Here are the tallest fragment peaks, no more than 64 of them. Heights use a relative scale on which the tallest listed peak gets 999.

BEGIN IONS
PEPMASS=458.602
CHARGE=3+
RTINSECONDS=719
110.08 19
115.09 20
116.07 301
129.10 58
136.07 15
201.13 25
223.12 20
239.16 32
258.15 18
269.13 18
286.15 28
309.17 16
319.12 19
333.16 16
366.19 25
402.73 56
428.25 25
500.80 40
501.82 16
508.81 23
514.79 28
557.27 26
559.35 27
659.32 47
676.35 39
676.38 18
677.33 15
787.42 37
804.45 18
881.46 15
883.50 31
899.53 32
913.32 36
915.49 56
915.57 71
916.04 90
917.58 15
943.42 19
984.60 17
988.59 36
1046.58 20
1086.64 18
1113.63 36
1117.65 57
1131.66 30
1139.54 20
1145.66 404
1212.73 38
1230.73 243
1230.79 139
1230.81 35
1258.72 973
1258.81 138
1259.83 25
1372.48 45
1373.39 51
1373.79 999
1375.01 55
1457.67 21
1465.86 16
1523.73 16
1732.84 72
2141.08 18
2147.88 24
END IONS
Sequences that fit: unassigned

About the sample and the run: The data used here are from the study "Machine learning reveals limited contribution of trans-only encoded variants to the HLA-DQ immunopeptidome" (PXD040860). Source species: Homo sapiens. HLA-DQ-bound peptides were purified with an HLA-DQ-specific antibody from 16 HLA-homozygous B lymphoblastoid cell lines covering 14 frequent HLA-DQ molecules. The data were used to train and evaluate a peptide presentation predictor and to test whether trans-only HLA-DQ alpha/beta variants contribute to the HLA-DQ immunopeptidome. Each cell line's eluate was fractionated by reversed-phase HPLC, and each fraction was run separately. Recorded for this sample: run type: fraction series; strain: IHW09090; material: HLA-homozygous B lymphoblastoid cells; medium: RPMI with 15% fetal bovine serum and sodium pyruvate; extract: HLA-DQ-bound peptides (SPVL3 antibody affinity eluate); fraction: RP-HPLC fraction 21. Enzyme: none (no digestion step). What were the spectra measured on? TripleTOF 5600.